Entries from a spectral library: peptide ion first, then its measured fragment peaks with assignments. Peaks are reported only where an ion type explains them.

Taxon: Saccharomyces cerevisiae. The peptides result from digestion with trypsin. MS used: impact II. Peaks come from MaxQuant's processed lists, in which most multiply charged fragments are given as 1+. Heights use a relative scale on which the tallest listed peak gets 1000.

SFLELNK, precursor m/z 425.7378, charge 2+
207.114,1000 = a2
243.142,383 = y4-H2O++
261.158,221 = y2
356.217,144 = int(LEL)
357.218,192 = y3-NH3
374.240,156 = y3
382.222,101 = y6++
503.283,202 = y4
572.304,93 = b5-H2O
616.364,520 = y5
763.436,73 = y6
Posterior probability: 98%

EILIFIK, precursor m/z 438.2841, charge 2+
215.142,1000 = a2
243.131,887 = b2
260.196,844 = y2
338.209,321 = b3-H2O
374.245,636 = int(LIF)
407.265,688 = y3
520.343,792 = y4
633.433,575 = y5
Posterior probability: 90%